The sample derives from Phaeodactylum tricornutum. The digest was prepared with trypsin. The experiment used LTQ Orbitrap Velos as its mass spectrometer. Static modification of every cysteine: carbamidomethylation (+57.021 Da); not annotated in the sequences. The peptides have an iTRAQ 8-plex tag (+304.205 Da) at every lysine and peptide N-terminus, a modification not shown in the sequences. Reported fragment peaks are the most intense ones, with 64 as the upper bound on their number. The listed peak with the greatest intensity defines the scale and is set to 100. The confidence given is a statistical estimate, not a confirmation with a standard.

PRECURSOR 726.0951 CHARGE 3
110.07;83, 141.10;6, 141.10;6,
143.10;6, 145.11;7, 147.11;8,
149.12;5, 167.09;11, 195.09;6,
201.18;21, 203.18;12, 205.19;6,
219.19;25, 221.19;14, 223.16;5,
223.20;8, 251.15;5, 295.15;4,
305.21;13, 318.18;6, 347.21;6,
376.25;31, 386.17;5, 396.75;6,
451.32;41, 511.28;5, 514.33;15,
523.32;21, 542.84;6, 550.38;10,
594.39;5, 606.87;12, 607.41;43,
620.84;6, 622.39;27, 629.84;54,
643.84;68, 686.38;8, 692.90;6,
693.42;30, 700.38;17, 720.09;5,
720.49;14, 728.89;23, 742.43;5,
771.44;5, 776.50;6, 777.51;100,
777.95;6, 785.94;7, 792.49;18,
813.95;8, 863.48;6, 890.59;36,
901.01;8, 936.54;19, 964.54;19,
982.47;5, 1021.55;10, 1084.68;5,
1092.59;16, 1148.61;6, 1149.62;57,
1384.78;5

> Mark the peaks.
451.32: y_1, 550.38: y_2, 607.41: y_3, 720.49: y_4, 777.51: y_5, 890.59: y_6, 514.33: y_7++, 1084.68: y_8, 542.84: y_8++, 606.87: y_10++, 1384.78: y_12, 692.90: y_12++, 742.43: y_13++, 777.95: y_14++, 901.01: y_16++, 376.25: b_1, 523.32: b_2, 622.39: b_3, 693.42: b_4, 792.49: b_5, 964.54: b_7, 1021.55: b_8, 1092.59: b_9, 1149.62: b_10, 643.84: b_11++, 700.38: b_12++, 728.89: b_13++, 813.95: b_15++, 863.48: b_16++, 594.39: a_3, 936.54: a_7, 720.09: p-H2O+++, 167.09: int(GH-CO), 195.09: int(GH), 223.16: int(HI-CO), 251.15: int(HI), 318.18: int(FVA), 110.07: imm H, 305.21: intact tag

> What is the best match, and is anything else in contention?
  AFVAVGDGAGHIGLGVK | 99%

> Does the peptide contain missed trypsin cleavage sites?
It has none.